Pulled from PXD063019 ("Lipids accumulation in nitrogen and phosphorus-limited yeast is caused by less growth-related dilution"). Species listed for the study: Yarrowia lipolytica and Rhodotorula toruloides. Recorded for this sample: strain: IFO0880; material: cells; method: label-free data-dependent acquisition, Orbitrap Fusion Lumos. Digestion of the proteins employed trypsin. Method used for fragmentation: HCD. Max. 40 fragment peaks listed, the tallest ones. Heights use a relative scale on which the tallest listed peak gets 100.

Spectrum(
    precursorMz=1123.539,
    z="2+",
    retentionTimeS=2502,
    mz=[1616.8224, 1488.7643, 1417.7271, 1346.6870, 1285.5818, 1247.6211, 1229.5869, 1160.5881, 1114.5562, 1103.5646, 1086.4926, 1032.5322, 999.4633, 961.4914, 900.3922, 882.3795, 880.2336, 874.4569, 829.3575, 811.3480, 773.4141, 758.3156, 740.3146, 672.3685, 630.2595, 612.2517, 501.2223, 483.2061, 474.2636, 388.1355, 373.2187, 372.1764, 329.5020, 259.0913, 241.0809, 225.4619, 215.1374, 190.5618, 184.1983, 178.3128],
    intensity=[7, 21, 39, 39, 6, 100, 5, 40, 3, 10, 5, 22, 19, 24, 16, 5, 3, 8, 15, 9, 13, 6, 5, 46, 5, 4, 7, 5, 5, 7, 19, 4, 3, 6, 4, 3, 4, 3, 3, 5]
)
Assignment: EIEEEQAAVSGAASTTPTTPTR
Conf.: 95%
Modified residues: none | Chemical formula: C92H152N26O39 | Share of listed intensity explained: 95% | Cleavages seen: 16 of 21 | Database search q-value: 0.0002 | Order not shown by the fragments: E1-E3, P17-T18, P20-R22
Peaks accounted for: 1247.62 -> y13, 672.37 -> y6, 1160.59 -> y12, 1417.73 -> y15, 1346.69 -> y14, 961.49 -> y9, 1032.53 -> y10, 1488.76 -> y16, 999.46 -> b9, 373.22 -> y3, 900.39 -> b8, 829.36 -> b7, 773.41 -> y7, 1103.56 -> y11, 811.35 -> b7-H2O, 874.46 -> y8, 1616.82 -> y17, 388.14 -> internal EEE, 501.22 -> b4, 758.32 -> b6, 1285.58 -> b13, 259.09 -> internal EE, 630.26 -> b5, 882.38 -> b8-H2O, 1086.49 -> b10, 474.26 -> y4, 483.21 -> b4-H2O, 740.31 -> b6-H2O, 241.08 -> internal EE-H2O, 372.18 -> b3, 215.14 -> a2, 612.25 -> b5-H2O